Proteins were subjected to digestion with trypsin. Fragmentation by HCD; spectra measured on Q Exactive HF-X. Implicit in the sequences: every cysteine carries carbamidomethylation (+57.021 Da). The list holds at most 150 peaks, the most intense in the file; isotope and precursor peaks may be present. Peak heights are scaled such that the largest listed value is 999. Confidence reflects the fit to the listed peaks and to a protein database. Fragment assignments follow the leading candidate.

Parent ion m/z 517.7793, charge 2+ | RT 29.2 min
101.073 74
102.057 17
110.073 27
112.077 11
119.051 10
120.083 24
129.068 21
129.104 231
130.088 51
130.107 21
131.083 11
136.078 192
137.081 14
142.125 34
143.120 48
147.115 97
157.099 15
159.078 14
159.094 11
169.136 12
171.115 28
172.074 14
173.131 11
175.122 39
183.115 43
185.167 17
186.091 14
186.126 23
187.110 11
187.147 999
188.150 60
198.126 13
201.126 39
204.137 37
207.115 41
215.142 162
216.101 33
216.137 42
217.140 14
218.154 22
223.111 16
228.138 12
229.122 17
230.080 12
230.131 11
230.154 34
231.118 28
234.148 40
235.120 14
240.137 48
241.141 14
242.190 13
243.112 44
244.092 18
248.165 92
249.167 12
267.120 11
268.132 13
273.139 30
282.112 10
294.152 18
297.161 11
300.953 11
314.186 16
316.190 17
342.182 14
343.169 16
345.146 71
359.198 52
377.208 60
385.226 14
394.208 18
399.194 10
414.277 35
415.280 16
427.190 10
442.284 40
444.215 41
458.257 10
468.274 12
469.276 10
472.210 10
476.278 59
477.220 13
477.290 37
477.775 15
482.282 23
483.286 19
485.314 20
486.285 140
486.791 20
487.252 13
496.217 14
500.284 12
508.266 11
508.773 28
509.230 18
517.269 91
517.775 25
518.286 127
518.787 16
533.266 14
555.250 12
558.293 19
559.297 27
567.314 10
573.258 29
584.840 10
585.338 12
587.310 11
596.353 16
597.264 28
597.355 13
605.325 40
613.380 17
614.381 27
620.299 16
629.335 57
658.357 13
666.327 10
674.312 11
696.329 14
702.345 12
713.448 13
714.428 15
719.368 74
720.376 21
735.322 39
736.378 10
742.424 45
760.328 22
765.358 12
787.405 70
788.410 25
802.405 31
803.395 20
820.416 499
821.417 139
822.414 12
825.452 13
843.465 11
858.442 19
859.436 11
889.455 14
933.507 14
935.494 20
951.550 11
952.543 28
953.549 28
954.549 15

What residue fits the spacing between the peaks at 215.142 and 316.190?
The difference is 101.048, which corresponds to threonine (T), residue mass 101.048.

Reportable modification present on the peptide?
Negative.

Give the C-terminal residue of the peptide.
Lysine, K.

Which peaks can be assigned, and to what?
{"102.057": "E immonium", "129.104": "y1-18", "130.088": "y1-17", "130.107": "y1-18 isotope", "147.115": "y1", "187.147": "a2", "188.150": "a2 isotope", "201.126": "int. EV-28", "215.142": "b2", "216.101": "int. TN", "229.122": "int. EV", "230.131": "y4-17^2", "230.154": "y2-18", "248.165": "y2", "249.167": "y2 isotope", "316.190": "b3", "345.146": "int. TNE", "359.198": "y3-18", "377.208": "y3", "444.215": "int. TNEV", "472.210": "int. NEVE", "476.278": "y4", "508.773": "prec-18^2", "587.310": "y5-18", "605.325": "y5", "658.357": "b6", "702.345": "y6-17", "719.368": "y6", "720.376": "y6 isotope", "802.405": "y7-18", "803.395": "y7-17", "820.416": "y7", "821.417": "y7 isotope", "822.414": "y7 2nd isotope", "933.507": "y8"}

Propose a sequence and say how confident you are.
TITNEVETK, 99%

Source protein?
Methylglyoxal synthase (mgsA, A0A4R9CJ63, Carnobacterium divergens), residues 128 to 136.

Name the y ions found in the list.
y1, y2, y3, y4, y5, y6, y7 and y8.

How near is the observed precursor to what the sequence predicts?
Using the theoretical m/z of 517.7719, one obtains an error of +14.4 ppm.